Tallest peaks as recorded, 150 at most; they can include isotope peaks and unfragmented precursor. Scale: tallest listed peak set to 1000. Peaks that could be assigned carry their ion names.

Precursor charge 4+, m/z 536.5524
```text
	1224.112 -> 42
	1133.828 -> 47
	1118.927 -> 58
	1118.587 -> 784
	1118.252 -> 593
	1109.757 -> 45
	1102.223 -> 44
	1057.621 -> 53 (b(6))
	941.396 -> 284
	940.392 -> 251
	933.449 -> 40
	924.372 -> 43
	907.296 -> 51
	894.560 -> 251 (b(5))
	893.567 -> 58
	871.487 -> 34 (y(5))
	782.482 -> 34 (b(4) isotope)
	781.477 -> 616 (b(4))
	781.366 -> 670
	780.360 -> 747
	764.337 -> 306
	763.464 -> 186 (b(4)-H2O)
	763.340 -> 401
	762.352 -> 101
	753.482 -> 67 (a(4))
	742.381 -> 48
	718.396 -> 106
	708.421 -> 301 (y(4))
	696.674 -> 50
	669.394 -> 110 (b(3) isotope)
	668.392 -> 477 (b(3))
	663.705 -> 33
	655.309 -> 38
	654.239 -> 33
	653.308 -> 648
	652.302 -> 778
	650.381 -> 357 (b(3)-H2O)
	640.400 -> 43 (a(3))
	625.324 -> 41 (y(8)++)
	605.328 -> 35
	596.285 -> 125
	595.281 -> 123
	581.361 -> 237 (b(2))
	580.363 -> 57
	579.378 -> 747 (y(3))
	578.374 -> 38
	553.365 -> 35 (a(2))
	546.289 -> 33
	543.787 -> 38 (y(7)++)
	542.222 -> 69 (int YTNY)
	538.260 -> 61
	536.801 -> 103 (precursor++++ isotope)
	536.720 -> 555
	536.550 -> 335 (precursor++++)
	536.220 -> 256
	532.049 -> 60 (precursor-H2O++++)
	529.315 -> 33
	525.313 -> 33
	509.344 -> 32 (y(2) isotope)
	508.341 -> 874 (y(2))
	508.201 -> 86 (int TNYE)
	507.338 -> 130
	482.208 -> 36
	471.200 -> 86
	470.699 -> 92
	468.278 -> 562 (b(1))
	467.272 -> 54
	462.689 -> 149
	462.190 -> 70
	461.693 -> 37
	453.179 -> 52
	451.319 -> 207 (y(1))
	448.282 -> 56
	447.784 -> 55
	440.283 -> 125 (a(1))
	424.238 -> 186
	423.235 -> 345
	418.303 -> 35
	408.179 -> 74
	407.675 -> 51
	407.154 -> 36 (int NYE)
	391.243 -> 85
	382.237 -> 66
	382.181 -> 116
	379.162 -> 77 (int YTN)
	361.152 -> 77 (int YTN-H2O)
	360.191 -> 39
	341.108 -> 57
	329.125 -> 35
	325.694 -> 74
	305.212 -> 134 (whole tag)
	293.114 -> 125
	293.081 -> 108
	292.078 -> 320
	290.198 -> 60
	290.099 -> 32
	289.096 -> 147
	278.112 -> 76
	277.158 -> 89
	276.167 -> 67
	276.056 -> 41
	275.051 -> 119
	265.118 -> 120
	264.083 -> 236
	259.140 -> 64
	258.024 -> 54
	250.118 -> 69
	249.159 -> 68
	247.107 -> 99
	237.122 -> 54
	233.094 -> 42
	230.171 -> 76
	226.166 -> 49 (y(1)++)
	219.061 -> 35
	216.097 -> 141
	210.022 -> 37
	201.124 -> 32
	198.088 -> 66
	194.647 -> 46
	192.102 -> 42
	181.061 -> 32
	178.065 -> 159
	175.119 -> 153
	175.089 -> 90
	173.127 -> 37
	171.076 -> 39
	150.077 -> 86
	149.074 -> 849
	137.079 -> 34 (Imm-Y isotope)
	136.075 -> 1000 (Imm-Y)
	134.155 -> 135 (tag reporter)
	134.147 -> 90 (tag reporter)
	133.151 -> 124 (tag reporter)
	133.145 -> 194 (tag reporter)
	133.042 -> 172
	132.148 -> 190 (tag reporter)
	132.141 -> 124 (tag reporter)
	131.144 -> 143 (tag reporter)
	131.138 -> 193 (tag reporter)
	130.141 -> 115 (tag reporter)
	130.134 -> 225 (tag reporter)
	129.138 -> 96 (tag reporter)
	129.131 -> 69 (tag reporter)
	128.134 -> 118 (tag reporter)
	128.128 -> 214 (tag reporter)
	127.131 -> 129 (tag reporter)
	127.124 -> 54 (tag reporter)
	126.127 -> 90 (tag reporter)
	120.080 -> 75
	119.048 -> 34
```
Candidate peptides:
1) (tmtpro)-YISLIYTNYEAGK(tmtpro), 99%
Modifications: a TMTpro tag on the N-terminus and a TMTpro tag on K13; Theoretical neutral mass: 2142.1858 Da; Precursor error: -2.5 ppm; Matched intensity: 41%; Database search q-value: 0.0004; Precursor neutral mass: 2142.180 Da

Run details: The biological source of the sample is Homo sapiens. Sample details: run type: fraction series; material: spinal cord tissue; extract: high-pH reversed-phase peptide fraction; fraction: 23. The enzyme used for digestion was trypsin. Fragment spectra were generated by HCD and measured on Orbitrap Astral.